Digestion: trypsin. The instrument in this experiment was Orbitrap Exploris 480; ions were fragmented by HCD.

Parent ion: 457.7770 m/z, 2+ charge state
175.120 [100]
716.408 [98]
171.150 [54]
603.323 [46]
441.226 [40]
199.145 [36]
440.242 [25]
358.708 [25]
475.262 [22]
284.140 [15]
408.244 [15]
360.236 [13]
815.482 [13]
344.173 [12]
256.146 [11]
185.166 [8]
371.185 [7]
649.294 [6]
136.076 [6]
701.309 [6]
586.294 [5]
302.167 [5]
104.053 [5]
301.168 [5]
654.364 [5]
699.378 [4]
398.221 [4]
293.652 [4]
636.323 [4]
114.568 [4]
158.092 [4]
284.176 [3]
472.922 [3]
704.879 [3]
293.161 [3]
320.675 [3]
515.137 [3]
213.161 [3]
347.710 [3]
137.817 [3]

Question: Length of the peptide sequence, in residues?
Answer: Residue count: 8.

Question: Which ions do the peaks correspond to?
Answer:
158.092 y1-NH3+
171.150 a2+
175.120 y1+
185.166 int. VI-CO
199.145 b2+
213.161 int. VI
293.161 y5-H2O++
293.652 y5-NH3++
302.167 y5++
358.708 y6++
360.236 y3+
408.244 y7++
475.262 y4+
586.294 y5-NH3+
603.323 y5+
699.378 y6-NH3+
716.408 y6+
815.482 y7+

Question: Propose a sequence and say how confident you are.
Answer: VVIQDGKR [0.99]

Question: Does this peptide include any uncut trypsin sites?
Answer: Cleavage did not occur after K7; the total is 1.

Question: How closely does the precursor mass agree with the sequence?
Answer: The calculated m/z is 457.7745, so the error is +5.4 ppm.

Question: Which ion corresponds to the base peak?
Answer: That peak, m/z 175.120, is y1+: the last residue (R), charge 1+.

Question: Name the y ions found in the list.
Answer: y1, y3, y4, y5, y6 and y7.